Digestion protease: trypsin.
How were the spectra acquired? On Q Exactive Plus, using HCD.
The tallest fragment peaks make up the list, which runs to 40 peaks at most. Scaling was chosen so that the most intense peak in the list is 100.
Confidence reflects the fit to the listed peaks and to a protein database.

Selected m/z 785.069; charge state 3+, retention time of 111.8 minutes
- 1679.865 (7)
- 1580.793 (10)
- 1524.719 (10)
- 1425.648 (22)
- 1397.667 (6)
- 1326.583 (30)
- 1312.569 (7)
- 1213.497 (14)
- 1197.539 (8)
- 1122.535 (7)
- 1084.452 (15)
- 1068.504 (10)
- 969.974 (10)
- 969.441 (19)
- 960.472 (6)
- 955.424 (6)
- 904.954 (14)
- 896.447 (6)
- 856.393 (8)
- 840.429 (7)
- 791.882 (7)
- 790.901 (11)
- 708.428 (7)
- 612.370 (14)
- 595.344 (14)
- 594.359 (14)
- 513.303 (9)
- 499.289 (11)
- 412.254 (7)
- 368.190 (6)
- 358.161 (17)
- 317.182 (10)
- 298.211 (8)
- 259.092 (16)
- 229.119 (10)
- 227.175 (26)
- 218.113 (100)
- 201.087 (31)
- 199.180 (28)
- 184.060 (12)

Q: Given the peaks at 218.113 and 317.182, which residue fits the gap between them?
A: Between the peaks lies a gap of 99.069, matching valine (V), for which the residue mass is 99.068.

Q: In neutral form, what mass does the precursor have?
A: It is 2352.185 Da, since (m/z − 1.00728) × 3 gives that value.

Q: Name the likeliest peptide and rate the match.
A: LLANTVIEDYRYEVEEVVAQ
Confidence: high

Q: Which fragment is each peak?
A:
y(2)+ 218.113
y(3)+ 317.182
b(2)+ 227.175
b(3)+ 298.211
b(4)+ 412.254
b(5)+ 513.303
b(6)+ 612.370
b(13)+ 1580.793
b(13)++ 790.901
b(14)+ 1679.865
b(14)++ 840.429
b(15)++ 904.954
y(2)-NH3+ 201.087
b(6)-H2O+ 594.359
b(6)-NH3+ 595.344
b(7)-NH3+ 708.428
b(15)-NH3++ 896.447
b(16)-H2O++ 960.472
a(2)+ 199.180
int. EV 229.119
int. EE 259.092
int. IED 358.161

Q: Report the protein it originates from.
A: Phosphoribosylformylglycinamidine synthase subunit PurS (purS, P12049, Bacillus subtilis), residues 65 to 84.

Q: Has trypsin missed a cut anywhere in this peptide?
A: 1 skipped, after R11.

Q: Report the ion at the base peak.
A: m/z: 218.113 | Ion: y(2)+ | Description: the last 2 residues (AQ), charge 1+